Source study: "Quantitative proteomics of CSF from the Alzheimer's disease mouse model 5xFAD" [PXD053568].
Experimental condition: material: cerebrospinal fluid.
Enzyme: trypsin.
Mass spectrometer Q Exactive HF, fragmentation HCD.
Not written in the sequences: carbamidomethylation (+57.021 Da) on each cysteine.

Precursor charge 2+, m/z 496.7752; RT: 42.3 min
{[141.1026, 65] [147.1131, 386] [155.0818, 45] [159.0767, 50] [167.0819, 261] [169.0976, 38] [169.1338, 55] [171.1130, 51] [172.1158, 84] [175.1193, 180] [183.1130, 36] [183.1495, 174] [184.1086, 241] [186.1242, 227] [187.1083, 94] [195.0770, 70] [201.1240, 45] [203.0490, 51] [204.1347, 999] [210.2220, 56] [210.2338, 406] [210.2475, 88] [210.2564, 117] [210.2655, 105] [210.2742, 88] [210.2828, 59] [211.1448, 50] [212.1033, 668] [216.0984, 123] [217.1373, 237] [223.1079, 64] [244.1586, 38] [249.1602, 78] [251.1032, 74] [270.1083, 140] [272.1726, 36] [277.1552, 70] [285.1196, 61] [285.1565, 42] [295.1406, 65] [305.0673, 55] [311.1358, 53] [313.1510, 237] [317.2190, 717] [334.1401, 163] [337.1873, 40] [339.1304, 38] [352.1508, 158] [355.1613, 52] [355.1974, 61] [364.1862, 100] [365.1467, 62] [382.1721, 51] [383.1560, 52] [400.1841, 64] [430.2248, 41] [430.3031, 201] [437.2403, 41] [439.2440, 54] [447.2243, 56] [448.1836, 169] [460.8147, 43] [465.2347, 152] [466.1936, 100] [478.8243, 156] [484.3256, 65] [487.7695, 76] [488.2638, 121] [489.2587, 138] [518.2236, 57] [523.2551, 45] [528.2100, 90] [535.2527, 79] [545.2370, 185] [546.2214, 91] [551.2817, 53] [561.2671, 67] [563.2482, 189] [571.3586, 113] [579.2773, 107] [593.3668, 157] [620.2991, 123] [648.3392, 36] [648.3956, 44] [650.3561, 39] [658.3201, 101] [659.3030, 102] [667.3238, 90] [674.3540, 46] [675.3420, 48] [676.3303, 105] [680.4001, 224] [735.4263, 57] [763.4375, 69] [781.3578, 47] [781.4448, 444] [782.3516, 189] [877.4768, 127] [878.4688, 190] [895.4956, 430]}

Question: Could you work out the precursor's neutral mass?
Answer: 991.536 Da, calculated as (m/z − 1.00728) × 2.

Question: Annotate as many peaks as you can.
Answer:
147.1131 → y1 +K
204.1347 → y2 +G
317.2190 → y3 +I
430.3031 → y4 +I
593.3668 → y5 +Y
680.4001 → y6 +S
781.4448 → y7 +T
895.4956 → y8 +N
212.1033 → b2 +PN
313.1510 → b3 +T
400.1841 → b4 +S
563.2482 → b5 +Y
676.3303 → b6 +I
186.1242 → y2-H2O
187.1083 → y2-NH3
763.4375 → y7-H2O
877.4768 → y8-H2O
878.4688 → y8-NH3
439.2440 → y8-H2O^2+
195.0770 → b2-NH3
295.1406 → b3-H2O
382.1721 → b4-H2O
383.1560 → b4-NH3
545.2370 → b5-H2O
546.2214 → b5-NH3
658.3201 → b6-H2O
659.3030 → b6-NH3
184.1086 → a2
285.1565 → a3
535.2527 → a5
648.3392 → a6
487.7695 → precursor-H2O^2+
488.2638 → precursor-NH3^2+
171.1130 → int IG
216.0984 → int NT
223.1079 → int SY-CO
249.1602 → int YI-CO
251.1032 → int SY
277.1552 → int YI
334.1401 → int TSY-H2O
352.1508 → int TSY
364.1862 → int SYI
465.2347 → int TSYI
466.1936 → int NTSY

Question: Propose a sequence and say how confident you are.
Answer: PNTSYIIGK (0.99)